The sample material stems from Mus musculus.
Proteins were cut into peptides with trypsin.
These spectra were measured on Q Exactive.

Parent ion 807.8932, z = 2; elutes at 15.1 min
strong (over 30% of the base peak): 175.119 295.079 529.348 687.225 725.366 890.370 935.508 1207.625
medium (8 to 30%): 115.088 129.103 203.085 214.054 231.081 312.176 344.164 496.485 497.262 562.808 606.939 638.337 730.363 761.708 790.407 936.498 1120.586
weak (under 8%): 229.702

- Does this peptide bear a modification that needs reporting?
  Yes (oxidation on M1 and oxidation on M2).

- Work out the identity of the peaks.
  * 175.119 = y1 +R
* 312.176 = y2 +H
* 638.337 = y5 +PQT
* 725.366 = y6 +S
* 935.508 = y8 +PL
* 1120.586 = y11 +GGA
* 1207.625 = y12 +S
* 295.079 = b2 +M(+15.99)M(+15.99)
* 231.081 = b2-CH4SO
* 344.164 = b3-CH4SO

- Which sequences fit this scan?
  M(+15.99)M(+15.99)LSGGAPLSPQTHR
Estimated probability: 0.99

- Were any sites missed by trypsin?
  No missed cleavages.